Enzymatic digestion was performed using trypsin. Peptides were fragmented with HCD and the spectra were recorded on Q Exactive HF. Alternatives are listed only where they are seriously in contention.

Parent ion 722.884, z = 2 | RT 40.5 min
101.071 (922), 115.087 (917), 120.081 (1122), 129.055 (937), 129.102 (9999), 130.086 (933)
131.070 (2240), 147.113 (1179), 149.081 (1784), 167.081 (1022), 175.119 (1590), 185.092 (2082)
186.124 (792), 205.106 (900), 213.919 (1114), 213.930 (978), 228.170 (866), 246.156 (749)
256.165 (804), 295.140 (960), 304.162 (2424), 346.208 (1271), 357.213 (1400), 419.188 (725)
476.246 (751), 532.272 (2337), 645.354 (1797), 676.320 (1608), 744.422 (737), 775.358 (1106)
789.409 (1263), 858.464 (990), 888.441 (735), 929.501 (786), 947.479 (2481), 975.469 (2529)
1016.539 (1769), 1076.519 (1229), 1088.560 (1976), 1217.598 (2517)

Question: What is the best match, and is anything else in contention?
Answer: VKELSIQIDDER (0.98)

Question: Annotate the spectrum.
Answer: Q immonium 101.07, y1+ 175.12, b2+ 228.17, y2+ 304.16, b3+ 357.21, y3+ 419.19, y6+ 775.36, y7+ 888.44, y8+ 975.47, y9+ 1088.56, y10+ 1217.60

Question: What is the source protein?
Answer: Cingulin (Cgn, P59242), residues 1070 to 1081.

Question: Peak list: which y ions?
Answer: y1, y2, y3, y6, y7, y8, y9 and y10.